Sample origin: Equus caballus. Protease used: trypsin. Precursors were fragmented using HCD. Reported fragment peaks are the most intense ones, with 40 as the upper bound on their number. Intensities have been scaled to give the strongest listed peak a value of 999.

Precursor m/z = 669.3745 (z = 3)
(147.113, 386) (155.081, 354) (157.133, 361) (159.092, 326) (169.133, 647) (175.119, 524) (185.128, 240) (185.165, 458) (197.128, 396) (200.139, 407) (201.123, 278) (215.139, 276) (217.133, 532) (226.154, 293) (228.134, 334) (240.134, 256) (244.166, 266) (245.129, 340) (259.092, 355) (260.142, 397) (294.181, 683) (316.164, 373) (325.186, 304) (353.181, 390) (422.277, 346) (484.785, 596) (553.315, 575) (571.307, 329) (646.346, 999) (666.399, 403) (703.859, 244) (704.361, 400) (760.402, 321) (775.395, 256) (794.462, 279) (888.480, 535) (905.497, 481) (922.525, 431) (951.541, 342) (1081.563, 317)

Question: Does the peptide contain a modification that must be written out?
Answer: None.

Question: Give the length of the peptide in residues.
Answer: 17 residues long.

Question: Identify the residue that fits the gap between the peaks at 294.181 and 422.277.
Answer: The residue matching the gap of 128.096 is lysine (K), residue mass 128.095.

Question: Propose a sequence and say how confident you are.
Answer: IAKEEIFGPVQQIMKFK (secure, 99%)

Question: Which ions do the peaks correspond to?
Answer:
* 294.181 = y(2)
* 553.315 = y(4)
* 888.480 = b(8)
* 905.497 = y(7)-NH3
* 922.525 = y(7)
* 666.399 = y(5)
* 147.113 = y(1)
* 157.133 = a(2)
* 422.277 = y(3)
* 571.307 = b(5)
* 325.186 = y(5)-NH3++
* 794.462 = y(6)
* 185.128 = b(2)

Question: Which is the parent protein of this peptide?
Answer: Aldehyde dehydrogenase 1A1 (ALDH1A1, P15437), residues 396 to 412.

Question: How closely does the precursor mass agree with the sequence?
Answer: Calculated m/z: 669.3763; error: -2.7 ppm.